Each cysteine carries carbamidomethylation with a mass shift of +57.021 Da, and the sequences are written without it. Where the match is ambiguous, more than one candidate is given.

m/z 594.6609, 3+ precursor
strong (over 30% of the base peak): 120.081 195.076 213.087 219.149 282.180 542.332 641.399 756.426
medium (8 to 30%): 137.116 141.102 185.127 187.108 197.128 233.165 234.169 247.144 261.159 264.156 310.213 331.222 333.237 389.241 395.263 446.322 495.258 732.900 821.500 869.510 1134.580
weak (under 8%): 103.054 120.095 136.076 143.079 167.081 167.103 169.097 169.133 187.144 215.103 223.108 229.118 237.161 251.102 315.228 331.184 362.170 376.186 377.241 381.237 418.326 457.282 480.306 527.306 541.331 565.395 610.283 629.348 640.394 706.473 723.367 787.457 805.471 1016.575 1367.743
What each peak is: y1 +R(+10.01) = 185.127 | y3 +YF = 495.258 | y4 +D = 610.283 | y5 +L = 723.367 | y9 = 1134.580 | y11 +PK(+8.01) = 1367.743 | y12^2 +P = 732.900 | b2 +VF = 247.144 | a2 = 219.149 | int. PPK(+8.01) = 331.222 | int. PPK(+8.01)PSN = 629.348 | Imm-F = 120.081 | Imm-Y = 136.076
Hits:
1. VFAPPK(+8.01)PSNILDYFR(+10.01) [0.99]
PTMs: a heavy SILAC label on K6 and a heavy SILAC label on R15 | Molecular formula: C73[13C]12H126N14[15N]6O21 | Calculated mass: 1780.9631 Da | Share of listed intensity explained: 29% | Source protein: ATPase family AAA domain-containing protein 5 (ATAD5, Q96QE3) | Observed mass: 1780.961 Da | Order not fixed by the main ion series: V1-F2, P5-K6, P7-I10, Y13-F14

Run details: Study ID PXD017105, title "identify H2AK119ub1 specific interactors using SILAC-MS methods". Taxonomy: Homo sapiens. Sample conditions: strain: HEK293T; material: nuclear extract pull-down; extract: mononucleosome pull-down, in-gel digest; bait: H2AK119ub1 mononucleosome and unmodified H2A mononucleosome mixed. The peptides come from proteins digested with trypsin. Instrument: Q Exactive, HCD.